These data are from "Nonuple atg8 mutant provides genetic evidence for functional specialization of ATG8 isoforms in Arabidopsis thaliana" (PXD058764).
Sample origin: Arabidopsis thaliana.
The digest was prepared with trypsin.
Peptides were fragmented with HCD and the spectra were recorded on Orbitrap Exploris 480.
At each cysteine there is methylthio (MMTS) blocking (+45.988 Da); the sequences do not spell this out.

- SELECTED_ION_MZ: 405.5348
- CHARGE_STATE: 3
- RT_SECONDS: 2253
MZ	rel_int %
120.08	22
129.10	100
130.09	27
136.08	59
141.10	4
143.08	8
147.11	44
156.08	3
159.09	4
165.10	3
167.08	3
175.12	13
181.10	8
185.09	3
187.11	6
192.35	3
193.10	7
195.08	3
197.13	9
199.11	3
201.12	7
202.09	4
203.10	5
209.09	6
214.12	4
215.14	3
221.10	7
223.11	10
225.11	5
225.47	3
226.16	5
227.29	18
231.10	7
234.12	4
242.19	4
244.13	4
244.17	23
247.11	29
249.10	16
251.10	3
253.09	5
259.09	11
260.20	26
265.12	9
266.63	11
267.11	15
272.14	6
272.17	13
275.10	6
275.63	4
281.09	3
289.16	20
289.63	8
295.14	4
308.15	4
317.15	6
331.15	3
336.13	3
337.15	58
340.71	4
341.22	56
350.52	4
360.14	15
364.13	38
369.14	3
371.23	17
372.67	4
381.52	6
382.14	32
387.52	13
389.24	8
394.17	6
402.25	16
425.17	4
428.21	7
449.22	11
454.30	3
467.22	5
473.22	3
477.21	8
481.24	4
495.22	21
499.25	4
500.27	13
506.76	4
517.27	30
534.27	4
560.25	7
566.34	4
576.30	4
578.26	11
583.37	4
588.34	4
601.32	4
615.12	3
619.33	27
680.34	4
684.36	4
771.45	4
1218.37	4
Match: EHDLTTEEIK 0.99
PTMs: none
Elemental formula: C51H83N13O21
Error: -0.1 ppm
Cleavages seen: 7 of 9
Observed mass: 1213.583 Da
Marked peaks: 129.10 y1-H2O, 130.09 y1-NH3, 147.11 y1, 242.19 y2-H2O, 249.10 b2-H2O, 260.20 y2, 267.11 b2, 289.63 b5-H2O^2, 360.14 int TEE, 364.13 b3-H2O, 371.23 y3-H2O, 382.14 b3, 389.24 y3, 467.22 a4, 473.22 int TEEI, 477.21 b4-H2O, 495.22 b4, 500.27 y4-H2O, 534.27 y9-H2O^2, 578.26 b5-H2O, 601.32 y5-H2O, 619.33 y5